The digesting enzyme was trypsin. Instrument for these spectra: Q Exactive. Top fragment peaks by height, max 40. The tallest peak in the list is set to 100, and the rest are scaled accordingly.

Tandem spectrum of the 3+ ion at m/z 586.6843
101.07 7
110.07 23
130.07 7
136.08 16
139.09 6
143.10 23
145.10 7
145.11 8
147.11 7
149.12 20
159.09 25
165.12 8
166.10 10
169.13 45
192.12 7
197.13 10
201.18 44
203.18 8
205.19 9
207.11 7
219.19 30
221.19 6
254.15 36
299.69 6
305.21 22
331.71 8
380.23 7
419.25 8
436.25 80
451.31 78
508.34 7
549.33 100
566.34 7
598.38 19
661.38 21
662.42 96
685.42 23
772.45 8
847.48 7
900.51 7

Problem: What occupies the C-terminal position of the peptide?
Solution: It is lysine (K).

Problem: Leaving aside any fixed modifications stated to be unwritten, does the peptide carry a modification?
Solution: Yes, the peptide has an iTRAQ 8-plex tag on the N-terminus and an iTRAQ 8-plex tag on K11.

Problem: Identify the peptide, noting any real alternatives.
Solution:
- [iTRAQ8plex]-MILPVGASSFK[iTRAQ8plex]	99%

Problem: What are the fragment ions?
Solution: int(PVG) 254.15; y2 2+ 299.69; cleaved tag 305.21; b1 436.25; y1 451.31; b2 549.33; y2 598.38; b3 662.42; y3 685.42; y4 772.45; y6 900.51